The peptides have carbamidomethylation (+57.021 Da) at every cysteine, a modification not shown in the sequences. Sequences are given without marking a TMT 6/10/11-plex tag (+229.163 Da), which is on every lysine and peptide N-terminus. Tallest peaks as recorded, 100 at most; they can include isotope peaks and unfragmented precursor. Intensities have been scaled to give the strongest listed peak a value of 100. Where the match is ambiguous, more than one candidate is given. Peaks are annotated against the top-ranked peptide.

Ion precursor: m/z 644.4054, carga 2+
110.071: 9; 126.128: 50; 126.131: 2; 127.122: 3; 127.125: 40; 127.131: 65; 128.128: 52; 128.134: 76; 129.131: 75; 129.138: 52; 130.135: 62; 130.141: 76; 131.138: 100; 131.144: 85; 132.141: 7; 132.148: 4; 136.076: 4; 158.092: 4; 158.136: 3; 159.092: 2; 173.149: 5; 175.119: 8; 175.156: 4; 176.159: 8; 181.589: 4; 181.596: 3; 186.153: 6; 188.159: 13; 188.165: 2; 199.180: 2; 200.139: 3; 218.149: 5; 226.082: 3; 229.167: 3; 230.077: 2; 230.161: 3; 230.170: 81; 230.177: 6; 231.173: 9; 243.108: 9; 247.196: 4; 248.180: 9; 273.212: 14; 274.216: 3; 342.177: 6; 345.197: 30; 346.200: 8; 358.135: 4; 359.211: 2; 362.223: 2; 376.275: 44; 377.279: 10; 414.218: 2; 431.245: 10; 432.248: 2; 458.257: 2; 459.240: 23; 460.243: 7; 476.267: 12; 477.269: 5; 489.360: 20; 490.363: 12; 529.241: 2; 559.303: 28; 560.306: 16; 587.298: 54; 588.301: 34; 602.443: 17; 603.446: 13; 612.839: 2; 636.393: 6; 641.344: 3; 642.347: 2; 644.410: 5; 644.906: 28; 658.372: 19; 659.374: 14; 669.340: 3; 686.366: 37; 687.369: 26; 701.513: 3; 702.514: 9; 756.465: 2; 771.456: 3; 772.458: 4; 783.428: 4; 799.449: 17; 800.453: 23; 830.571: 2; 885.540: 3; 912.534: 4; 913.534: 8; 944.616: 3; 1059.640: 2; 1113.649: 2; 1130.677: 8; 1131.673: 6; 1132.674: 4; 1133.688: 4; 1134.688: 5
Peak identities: 126.128 reporter ion, 126.131 reporter ion, 127.122 reporter ion, 127.125 reporter ion, 127.131 reporter ion, 128.128 reporter ion, 128.134 reporter ion, 129.131 reporter ion, 129.138 reporter ion, 130.135 reporter ion, 130.141 reporter ion, 131.138 reporter ion, 131.144 reporter ion, 132.141 reporter ion M+1, 132.148 reporter ion M+1, 230.170 whole tag, 231.173 whole tag M+1, 243.108 internal NQ, 342.177 internal NQV, 345.197 b1, 346.200 b1 M+1, 376.275 y1, 377.279 y1 M+1, 431.245 a2, 432.248 a2 M+1, 459.240 b2, 460.243 b2 M+1, 489.360 y2, 490.363 y2 M+1, 559.303 a3, 560.306 a3 M+1, 587.298 b3, 588.301 b3 M+1, 602.443 y3, 603.446 y3 M+1, 658.372 a4, 659.374 a4 M+1, 669.340 b4-NH3, 686.366 b4, 687.369 b4 M+1, 701.513 y4, 771.456 a5, 799.449 b5, 912.534 b6
Top hit: DNQVLIK
Estimated confidence: 99%
Error: -0.1 ppm
Cleavages seen: 6 of 6
Protein: Quinone oxidoreductase (CRYZ, Q0MVN8)
Species: Sus scrofa
Measured neutral mass: 1286.796 Da
Residues whose order the peaks leave open: none

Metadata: The sample was prepared from Sus scrofa domesticus. Recorded for this sample: material: lung tissue; tmt mix: control and hydrogen sulfide inhalation lung samples; fraction: fraction 4. Protein cleavage by trypsin. Recorded with HCD fragmentation (instrument: Orbitrap Fusion Lumos).